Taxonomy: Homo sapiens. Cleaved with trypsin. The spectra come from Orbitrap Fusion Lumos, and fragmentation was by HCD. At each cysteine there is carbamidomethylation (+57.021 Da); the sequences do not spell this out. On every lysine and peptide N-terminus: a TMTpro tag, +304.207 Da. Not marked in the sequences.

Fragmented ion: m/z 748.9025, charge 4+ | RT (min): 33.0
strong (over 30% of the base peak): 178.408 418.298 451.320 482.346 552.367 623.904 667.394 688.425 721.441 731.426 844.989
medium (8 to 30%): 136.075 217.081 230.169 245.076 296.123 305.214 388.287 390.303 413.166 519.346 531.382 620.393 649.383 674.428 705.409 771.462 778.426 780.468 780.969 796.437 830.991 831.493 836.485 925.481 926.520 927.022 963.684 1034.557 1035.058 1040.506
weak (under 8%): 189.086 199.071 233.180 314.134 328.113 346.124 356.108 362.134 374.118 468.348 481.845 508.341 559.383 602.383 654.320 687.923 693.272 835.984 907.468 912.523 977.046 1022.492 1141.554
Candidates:
1. LLKPGEEPSEYTDEEDTK (0.99)
Formula: C113[13C]21H213N23[15N]6O46 | Monoisotopic mass: 2991.5746 Da | Precursor error: +2.1 ppm | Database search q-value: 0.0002 | Measured neutral mass: 2991.581 Da
Fragment annotation: y1 +K 451.32, y2 +T 552.37, y3 +D 667.39, y4 +E 796.44, y5 +E 925.48, y6 +D 1040.51, y7 +T 1141.55, b1 +L 418.30, b2 +L 531.38, b3 +K 963.68, b3²⁺ 482.35, b5²⁺ +PG 559.38, b6²⁺ +E 623.90, b7²⁺ +E 688.43, b9²⁺ +PS 780.47, b10²⁺ +E 844.99, b11²⁺ +Y 926.52, b12²⁺ +T 977.05, b13²⁺ +D 1034.56, y3-H2O 649.38, y4-H2O 778.43, y5-H2O 907.47, y6-H2O 1022.49, b9-H2O²⁺ 771.46, b10-H2O²⁺ 835.98, a1 390.30, int(SE-CO) 189.09, int(SE-H2O) 199.07, int(SE) 217.08, int(DE) 245.08, int(EPS-H2O) 296.12, int(EPS) 314.13, int(TDE-H2O) 328.11, int(TDE) 346.12, int(DEE-H2O) 356.11, int(DEE) 374.12, int(PGEE) 413.17, int(PSEYTD) 693.27, imm Y 136.08, whole tag 305.21, b9²⁺+i 780.97, b10-H2O²⁺+i 836.49, b11²⁺+i 927.02, b13²⁺+i 1035.06